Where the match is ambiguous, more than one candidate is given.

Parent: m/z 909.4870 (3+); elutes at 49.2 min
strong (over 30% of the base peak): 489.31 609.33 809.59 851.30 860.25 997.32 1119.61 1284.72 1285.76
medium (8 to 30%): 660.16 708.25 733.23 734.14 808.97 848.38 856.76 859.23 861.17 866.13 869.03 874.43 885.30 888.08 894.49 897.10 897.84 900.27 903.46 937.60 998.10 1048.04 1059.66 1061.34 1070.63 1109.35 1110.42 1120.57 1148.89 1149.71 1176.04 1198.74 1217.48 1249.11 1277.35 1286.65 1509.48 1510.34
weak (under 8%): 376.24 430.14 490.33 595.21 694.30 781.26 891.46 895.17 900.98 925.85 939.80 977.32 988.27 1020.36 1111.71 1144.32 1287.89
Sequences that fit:
1. (+229.16)-TVSNGTAK(+229.16)PTSDNFDEDLK(+229.16) (high, 99%)
Mass error: +0.5 ppm | Intensity explained: 58% | Neutral mass: 2725.439 Da | Residues the ladder does not order: S3-G5, T6-A7, P9-T10, S11-D12, E16-D17
Peak assignments:
mz,ion
860.25,b7
1119.61,b17^2
809.59,b12^2
609.33,b8^2
489.31,y2
997.32,b15^2
1109.35,y7
903.46,precursor-18^3
733.23,y4
1509.48,y11
1148.89,y17^2
861.17,b7 M+1
1110.42,y7 M+1
1510.34,y11 M+1
848.38,y5
866.13,b13^2
1198.74,y18^2
1217.48,b8
708.25,b10^2
734.14,y4 M+1
1176.04,b18^2
430.14,b2
376.24,y1
939.80,b14^2
988.27,b15-18^2
490.33,y2 M+1
977.32,y6-18
1020.36,y14^2

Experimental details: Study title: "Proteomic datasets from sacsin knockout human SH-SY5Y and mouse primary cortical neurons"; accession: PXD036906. The sample was prepared from Mus musculus. Digestion protease: trypsin. Fragmentation mode: CID. Fragment m/z values are accurate only to about 0.5.